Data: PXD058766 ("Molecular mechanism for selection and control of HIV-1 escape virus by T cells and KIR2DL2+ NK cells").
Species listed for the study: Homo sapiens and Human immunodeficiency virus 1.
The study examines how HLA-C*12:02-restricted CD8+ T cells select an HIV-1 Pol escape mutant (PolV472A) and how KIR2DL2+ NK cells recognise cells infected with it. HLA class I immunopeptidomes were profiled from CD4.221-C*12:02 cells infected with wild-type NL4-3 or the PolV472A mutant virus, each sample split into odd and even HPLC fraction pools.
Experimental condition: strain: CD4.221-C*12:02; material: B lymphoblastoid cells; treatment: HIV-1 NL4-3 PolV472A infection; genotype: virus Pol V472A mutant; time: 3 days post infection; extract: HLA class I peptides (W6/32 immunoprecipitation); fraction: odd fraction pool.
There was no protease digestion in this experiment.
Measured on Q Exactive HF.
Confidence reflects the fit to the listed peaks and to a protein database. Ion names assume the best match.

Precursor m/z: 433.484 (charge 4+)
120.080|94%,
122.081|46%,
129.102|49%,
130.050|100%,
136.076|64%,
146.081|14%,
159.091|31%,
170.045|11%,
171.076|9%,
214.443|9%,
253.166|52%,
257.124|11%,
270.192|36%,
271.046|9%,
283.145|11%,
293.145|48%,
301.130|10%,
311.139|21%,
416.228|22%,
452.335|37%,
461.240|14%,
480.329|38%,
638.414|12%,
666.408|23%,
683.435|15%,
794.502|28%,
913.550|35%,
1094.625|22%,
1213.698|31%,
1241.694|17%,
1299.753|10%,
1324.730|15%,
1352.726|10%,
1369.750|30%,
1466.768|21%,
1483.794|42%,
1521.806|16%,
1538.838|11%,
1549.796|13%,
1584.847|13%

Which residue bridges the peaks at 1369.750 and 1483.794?
A residue mass of 114.043, that of asparagine (N), matches the observed gap of 114.044.

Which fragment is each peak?
b2+ (270.19), b4+ (480.33), b5+ (666.41), b6+ (794.50), b8+ (1094.63), b9+ (1241.69), b10+ (1369.75), b11+ (1483.79), b12+ (1584.85), y1-NH3+ (130.05), b2-NH3+ (253.17), b7-H2O+ (913.55), b10-NH3+ (1352.73), b11-NH3+ (1466.77), a4+ (452.34), a5+ (638.41), a9+ (1213.70), int(YF-CO) (283.15), int(HY) (301.13), int(YF) (311.14), imm(F) (120.08), imm(Y) (136.08), imm(W) (159.09)

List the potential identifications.
IRPLWKHYFQNTQ, 99%

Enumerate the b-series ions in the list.
b2, b4, b5, b6, b8, b9, b10, b11 and b12.

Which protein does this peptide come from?
ADP-ribosylation factor 4 (ARF4, P18085, Homo sapiens), residues 74 to 86.

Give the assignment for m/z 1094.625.
Identity of m/z 1094.625: b8+ - the first 8 residues (IRPLWKHY), charge 1+.